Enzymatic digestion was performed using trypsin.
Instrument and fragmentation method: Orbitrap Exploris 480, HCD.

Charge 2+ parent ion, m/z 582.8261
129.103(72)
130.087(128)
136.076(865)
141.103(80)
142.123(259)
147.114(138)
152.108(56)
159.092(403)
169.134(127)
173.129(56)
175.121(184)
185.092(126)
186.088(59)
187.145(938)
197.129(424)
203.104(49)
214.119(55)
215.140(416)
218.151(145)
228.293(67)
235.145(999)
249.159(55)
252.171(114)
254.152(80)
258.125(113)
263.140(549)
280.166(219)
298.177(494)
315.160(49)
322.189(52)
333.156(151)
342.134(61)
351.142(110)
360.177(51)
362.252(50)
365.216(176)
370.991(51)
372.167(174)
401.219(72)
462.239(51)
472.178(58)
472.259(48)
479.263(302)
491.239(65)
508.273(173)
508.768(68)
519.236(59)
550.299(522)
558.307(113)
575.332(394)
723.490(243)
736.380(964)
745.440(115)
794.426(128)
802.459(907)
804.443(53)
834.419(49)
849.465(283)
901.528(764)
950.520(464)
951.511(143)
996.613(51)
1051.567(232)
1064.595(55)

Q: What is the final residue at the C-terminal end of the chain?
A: Lysine, K.

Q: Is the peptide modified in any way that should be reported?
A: The answer is no.

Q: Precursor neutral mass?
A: The value is 1163.638 Da, the product of (m/z − 1.00728) and 2.

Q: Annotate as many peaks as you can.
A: y1+ +K (147.114) | y2+ +A (218.151) | y3+ +F (365.216) | y4+ +N (479.263) | y5+ +A (550.299) | y6+ +W (736.380) | y7+ +L (849.465) | y8+ +T (950.520) | y9+ +T (1051.567) | b2+ +IT (215.140) | y1-H2O+ (129.103) | y1-NH3+ (130.087) | y4-NH3+ (462.239) | y6-NH3++ (360.177) | b2-H2O+ (197.129) | b3-H2O+ (298.177) | a2+ (187.145) | internal TT-H2O (185.092) | internal AN (186.088) | internal TT (203.104) | internal WA (258.125) | internal ANF (333.156) | internal WAN (372.167) | internal TLW (401.219) | internal TLWA (472.259) | internal WANF (519.236) | imm(W) (159.092)

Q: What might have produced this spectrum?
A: ITTLWANFAK, 99%